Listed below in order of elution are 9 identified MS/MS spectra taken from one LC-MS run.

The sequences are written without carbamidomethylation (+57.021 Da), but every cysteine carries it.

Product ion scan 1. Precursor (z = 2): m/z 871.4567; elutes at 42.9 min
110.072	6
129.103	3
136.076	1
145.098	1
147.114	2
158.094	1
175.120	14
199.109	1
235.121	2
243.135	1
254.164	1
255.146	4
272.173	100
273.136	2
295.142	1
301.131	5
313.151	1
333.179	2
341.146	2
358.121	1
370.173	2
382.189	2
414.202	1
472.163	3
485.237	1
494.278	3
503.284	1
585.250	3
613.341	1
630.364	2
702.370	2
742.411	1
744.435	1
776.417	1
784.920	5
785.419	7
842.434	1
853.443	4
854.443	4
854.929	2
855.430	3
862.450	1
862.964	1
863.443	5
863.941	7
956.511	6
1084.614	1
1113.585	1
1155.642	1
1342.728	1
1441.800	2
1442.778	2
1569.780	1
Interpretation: HYVQTINQQPLASSR, fairly high, 90%
Theoretical neutral mass: 1740.8907 Da
Marked peaks:
- y1, 175.12
- Imm-H, 110.07
- b2, 301.13
- a2, 273.14
- y13, 1441.80
- y6, 630.36
- b3-H2O, 382.19
- y12, 1342.73
- y6-NH3, 613.34
- y1-NH3, 158.09
- Imm-Y, 136.08
- y10, 1113.59
- precursor-H2O 2+, 862.45

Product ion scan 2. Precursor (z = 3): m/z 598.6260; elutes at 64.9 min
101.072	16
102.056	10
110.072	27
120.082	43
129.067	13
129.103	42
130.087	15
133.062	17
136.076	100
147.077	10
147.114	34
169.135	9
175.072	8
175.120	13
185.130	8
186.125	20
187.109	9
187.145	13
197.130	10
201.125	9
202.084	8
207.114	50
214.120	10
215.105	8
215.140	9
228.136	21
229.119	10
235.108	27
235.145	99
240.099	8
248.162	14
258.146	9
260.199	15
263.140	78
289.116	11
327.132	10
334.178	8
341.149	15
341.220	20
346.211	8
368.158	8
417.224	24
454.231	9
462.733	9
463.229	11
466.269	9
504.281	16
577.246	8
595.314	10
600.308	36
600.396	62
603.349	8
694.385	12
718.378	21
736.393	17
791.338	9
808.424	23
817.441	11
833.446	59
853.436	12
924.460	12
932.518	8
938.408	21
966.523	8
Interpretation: SFVEPDNTSVDVSAAQK, high, 99%
Theoretical neutral mass: 1792.8479 Da
Marked peaks:
- a2, 207.11
- Imm-F, 120.08
- y1-H2O, 129.10
- y1, 147.11
- b2, 235.11
- y7, 718.38
- y5, 504.28
- Imm-Q, 101.07
- y1-NH3, 130.09
- y8, 817.44
- Imm-E, 102.06
- y2-NH3, 258.15
- y6, 603.35
- b3, 334.18
- y3, 346.21

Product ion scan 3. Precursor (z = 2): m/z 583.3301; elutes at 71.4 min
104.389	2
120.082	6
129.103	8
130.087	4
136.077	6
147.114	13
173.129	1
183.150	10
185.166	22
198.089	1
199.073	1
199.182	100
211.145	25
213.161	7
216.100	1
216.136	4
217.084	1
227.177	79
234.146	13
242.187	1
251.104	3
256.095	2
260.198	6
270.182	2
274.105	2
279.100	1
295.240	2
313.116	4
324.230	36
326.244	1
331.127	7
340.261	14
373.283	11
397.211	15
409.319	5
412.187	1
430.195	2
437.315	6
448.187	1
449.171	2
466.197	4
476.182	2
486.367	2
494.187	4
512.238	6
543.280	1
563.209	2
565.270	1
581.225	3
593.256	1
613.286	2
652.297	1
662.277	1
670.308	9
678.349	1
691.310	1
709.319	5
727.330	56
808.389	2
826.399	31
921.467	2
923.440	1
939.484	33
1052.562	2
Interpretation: LILVGGTDYSK, high, 99%
Theoretical neutral mass: 1164.6390 Da
Marked peaks:
- a2, 199.18
- b2, 227.18
- y7, 727.33
- y9, 939.48
- y8, 826.40
- int. LV-CO, 185.17
- y3, 397.21
- b3, 340.26
- y2, 234.15
- y1, 147.11
- y6, 670.31
- y1-H2O, 129.10
- int. GGTD, 331.13
- int. LV, 213.16
- y4, 512.24
- Imm-Y, 136.08
- y7-H2O, 709.32
- y1-NH3, 130.09
- y2-H2O, 216.14
- int. YS, 251.10
- y9-H2O, 921.47
- y5, 613.29
- int. LVG, 270.18
- y8-H2O, 808.39
- int. GTD, 274.11
- y10, 1052.56
- int. GTD-H2O, 256.10
- int. ILV, 326.24
- int. DY, 279.10
- int. GGT-H2O, 198.09
- y6-H2O, 652.30
- int. TD-H2O, 199.07
- int. TD, 217.08
- int. GGT, 216.10

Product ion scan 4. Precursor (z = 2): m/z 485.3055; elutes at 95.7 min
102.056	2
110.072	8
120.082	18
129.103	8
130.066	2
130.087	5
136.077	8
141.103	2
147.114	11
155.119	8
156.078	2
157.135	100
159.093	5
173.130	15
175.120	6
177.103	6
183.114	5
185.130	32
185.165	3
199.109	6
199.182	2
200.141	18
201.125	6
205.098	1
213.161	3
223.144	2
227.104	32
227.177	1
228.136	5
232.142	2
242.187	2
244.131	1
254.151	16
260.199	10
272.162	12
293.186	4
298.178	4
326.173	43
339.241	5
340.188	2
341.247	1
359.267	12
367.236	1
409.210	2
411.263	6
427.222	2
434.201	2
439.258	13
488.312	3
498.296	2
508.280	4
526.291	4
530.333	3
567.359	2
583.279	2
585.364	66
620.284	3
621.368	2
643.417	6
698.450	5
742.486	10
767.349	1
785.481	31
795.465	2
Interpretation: ALSIPEVLK, high, 99%
Theoretical neutral mass: 968.5906 Da
Marked peaks:
- a2, 157.14
- y5, 585.36
- int. PEV, 326.17
- int. PE, 227.10
- b2, 185.13
- y7, 785.48
- b3-H2O, 254.15
- int. LS-CO, 173.13
- int. IPEV, 439.26
- y3, 359.27
- b3, 272.16
- y1, 147.11
- y2, 260.20
- y1-H2O, 129.10
- int. LS, 201.13
- int. LSIP, 411.26
- int. PE-CO, 199.11
- int. LS-H2O, 183.11
- y6, 698.45
- y1-NH3, 130.09
- int. SIP, 298.18
- y5 2+, 293.19
- int. VL-CO, 185.17
- y4, 488.31
- int. VL, 213.16
- int. SIPE, 427.22
- Imm-E, 102.06
- int. IPE, 340.19
- y2-H2O, 242.19
- y5-H2O, 567.36
- b4-H2O, 367.24

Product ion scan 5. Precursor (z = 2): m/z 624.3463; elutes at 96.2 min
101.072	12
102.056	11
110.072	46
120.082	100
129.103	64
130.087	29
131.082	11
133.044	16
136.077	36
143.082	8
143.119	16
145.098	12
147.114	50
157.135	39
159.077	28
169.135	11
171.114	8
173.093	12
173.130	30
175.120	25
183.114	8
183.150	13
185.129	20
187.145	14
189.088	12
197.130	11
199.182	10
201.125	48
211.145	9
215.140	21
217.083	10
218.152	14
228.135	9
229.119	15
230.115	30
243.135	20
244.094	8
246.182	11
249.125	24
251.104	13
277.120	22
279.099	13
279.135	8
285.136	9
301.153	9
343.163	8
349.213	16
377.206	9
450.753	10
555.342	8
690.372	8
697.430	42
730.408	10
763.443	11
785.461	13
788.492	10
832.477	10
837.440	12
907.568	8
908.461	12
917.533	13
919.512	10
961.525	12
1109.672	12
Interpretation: SIFHLEGFVAK, high, 99%
Theoretical neutral mass: 1246.6710 Da
Marked peaks:
- Imm-F, 120.08
- y1-H2O, 129.10
- y1, 147.11
- b2, 201.13
- Imm-H, 110.07
- a2, 173.13
- y1-NH3, 130.09
- y2, 218.15
- Imm-E, 102.06
- y7, 763.44
- y8 2+, 450.75
- b2-H2O, 183.11

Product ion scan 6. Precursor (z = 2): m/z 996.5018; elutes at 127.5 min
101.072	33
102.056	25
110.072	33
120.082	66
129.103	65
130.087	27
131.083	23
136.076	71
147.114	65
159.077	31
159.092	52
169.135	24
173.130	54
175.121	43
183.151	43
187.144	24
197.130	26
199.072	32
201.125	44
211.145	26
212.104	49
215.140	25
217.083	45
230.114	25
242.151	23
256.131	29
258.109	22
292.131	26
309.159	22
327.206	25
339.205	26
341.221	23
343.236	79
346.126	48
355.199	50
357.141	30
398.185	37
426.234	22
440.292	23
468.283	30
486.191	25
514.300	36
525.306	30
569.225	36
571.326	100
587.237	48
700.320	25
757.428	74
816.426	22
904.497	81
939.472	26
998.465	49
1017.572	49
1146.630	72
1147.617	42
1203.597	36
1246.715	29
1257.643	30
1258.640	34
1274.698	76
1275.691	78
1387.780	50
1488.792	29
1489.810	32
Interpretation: SASEETIQELFSVGGNPVK, high, 99%
Theoretical neutral mass: 1990.9848 Da
Marked peaks:
- y6, 571.33
- y9, 904.50
- y3, 343.24
- y12 isotope, 1275.69
- y12, 1274.70
- y8, 757.43
- y11, 1146.63
- Imm-F, 120.08
- y1-H2O, 129.10
- y1, 147.11
- y13, 1387.78
- y10, 1017.57
- b6-H2O, 587.24
- int. SEE, 346.13
- y5, 514.30
- y12-NH3 isotope, 1258.64
- Imm-Q, 101.07
- b2, 159.08
- y12-NH3, 1257.64
- b4-H2O, 357.14
- y14, 1488.79
- y1-NH3, 130.09
- b7-H2O, 700.32
- b5-H2O, 486.19
- Imm-E, 102.06
- a2, 131.08

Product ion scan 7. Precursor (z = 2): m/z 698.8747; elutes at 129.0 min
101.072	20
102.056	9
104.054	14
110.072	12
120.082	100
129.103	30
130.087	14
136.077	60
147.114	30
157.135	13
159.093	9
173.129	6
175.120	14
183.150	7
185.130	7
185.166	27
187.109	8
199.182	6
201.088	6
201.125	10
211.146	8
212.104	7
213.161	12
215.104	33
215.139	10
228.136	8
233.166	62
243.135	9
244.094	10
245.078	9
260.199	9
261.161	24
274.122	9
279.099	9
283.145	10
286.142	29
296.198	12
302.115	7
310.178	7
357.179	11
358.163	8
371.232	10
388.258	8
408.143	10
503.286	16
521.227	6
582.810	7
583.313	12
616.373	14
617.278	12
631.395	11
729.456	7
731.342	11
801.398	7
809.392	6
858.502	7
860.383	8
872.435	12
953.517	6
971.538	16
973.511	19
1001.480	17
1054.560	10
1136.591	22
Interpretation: IFYDEIIDQIK, high, 99%
Theoretical neutral mass: 1395.7286 Da
Marked peaks:
- Imm-F, 120.08
- a2, 233.17
- Imm-Y, 136.08
- y1, 147.11
- y1-H2O, 129.10
- b2, 261.16
- y9, 1136.59
- Imm-Q, 101.07
- y4, 503.29
- y1-NH3, 130.09
- y5, 616.37
- int. IDQ, 357.18
- int. YDE, 408.14
- y3-NH3, 371.23
- int. EI-CO, 215.14
- int. DQ, 244.09
- int. EI, 243.14
- int. DE, 245.08
- Imm-E, 102.06
- int. YD, 279.10
- y2, 260.20
- int. DEI, 358.16
- y3, 388.26
- y6, 729.46
- y7, 858.50
- int. YDEI, 521.23

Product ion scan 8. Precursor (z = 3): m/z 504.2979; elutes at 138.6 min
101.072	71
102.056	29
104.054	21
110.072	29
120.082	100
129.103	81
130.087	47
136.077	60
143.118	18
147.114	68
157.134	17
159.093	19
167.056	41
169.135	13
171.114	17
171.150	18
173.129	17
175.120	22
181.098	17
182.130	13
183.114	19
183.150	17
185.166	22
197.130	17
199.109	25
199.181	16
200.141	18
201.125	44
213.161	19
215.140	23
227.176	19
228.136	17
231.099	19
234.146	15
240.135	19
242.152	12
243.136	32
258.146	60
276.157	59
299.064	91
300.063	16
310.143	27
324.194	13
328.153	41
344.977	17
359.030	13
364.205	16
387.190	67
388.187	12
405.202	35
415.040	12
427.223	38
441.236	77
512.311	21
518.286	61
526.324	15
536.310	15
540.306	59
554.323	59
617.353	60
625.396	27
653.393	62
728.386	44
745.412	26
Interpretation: VPTELLIQVIEEK, high, 99%
Theoretical neutral mass: 1509.8654 Da
Marked peaks:
- y1-H2O, 129.10
- int. PTEL, 441.24
- Imm-Q, 101.07
- y1, 147.11
- y3-H2O, 387.19
- b6, 653.39
- y4, 518.29
- y5, 617.35
- y2-H2O, 258.15
- b5, 540.31
- y2, 276.16
- int. PTELL, 554.32
- y1-NH3, 130.09
- y6-NH3, 728.39
- int. PTE, 328.15
- b4, 427.22
- y3, 405.20
- Imm-E, 102.06
- int. PTE-H2O, 310.14
- a6, 625.40
- y6, 745.41
- a5, 512.31
- b2, 197.13
- y6-H2O 2+, 364.21
- a2, 169.14

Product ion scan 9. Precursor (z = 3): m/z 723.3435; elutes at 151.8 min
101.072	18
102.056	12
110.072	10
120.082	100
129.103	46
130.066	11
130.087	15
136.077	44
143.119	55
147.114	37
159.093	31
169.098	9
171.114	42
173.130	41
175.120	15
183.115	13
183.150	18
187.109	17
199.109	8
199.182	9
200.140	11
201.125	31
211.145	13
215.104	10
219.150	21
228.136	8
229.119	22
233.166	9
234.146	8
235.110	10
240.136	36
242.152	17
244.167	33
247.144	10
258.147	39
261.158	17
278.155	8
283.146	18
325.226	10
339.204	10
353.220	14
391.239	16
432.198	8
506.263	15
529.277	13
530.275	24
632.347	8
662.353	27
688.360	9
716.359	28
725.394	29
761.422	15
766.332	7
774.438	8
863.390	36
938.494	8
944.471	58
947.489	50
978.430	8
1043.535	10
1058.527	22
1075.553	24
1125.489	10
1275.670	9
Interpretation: REPFWLDVFDPTEEEMK, high, 99%
Theoretical neutral mass: 2166.9932 Da
Marked peaks:
- Imm-F, 120.08
- b7, 944.47
- y1-H2O, 129.10
- y1, 147.11
- y7, 863.39
- Imm-W, 159.09
- b5, 716.36
- b4, 530.28
- y1-NH3, 130.09
- Imm-E, 102.06
- y9, 1125.49
- b8, 1043.54
- a5, 688.36
- y8, 978.43
- y2, 278.16
- y7 2+, 432.20
- y6, 766.33
Probable co-eluting peptide: GISIQGEVGVDFPK [z=2] - b2 171.11, y2 244.17, b3 258.15, y3 391.24, y4 506.26, y6 662.35, y7 761.42, y9 947.49, y10 1075.55, y12 1275.67

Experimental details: Organism: Candida albicans. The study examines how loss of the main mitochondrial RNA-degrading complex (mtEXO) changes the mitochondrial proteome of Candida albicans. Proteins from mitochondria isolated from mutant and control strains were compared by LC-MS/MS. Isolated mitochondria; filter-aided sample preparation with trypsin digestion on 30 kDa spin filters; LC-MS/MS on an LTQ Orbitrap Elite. The sample: material: isolated mitochondria; extract: FASP trypsin digest. The enzyme used for digestion was trypsin. MS/MS on LTQ Orbitrap Elite, fragmentation by HCD.